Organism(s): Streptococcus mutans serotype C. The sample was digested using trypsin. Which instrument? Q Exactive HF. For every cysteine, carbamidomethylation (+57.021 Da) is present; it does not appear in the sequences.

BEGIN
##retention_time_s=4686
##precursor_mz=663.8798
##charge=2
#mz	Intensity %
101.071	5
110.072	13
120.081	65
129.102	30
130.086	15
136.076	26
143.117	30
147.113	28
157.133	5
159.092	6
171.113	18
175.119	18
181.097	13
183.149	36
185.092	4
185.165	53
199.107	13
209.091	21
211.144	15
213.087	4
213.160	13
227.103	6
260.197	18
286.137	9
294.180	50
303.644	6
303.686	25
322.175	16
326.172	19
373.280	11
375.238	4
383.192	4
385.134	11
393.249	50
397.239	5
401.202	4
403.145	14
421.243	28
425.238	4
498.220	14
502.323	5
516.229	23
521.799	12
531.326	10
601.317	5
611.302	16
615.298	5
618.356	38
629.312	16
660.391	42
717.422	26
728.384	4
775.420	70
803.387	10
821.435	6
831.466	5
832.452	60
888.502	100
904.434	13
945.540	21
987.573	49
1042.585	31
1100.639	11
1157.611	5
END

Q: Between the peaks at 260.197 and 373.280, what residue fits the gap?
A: Subtraction gives 113.083, which matches the residue mass of leucine or isoleucine (L/I) (113.084).

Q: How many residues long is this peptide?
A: 12 residues in total.

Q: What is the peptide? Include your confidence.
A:
* EPIVLDGTEIIK - secure

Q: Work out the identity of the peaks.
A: 129.102: y1-H2O; 130.086: y1-NH3; 147.113: y1; 199.107: a2; 209.091: b2-H2O; 227.103: b2; 260.197: y2; 286.137: int(LDG); 322.175: b3-H2O; 373.280: y3; 401.202: int(GTEI); 403.145: int(DGTE); 421.243: b4-H2O; 502.323: y4; 660.391: y6; 775.420: y7; 888.502: y8; 987.573: y9

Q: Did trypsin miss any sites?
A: No site was missed.

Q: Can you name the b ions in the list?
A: b2.

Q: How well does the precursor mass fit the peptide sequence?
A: Referenced to the computed m/z of 663.8794, the error is +0.6 ppm.

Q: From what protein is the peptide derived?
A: Ribonuclease R (rnr, A0AAX1K3B3), residues 173 to 184.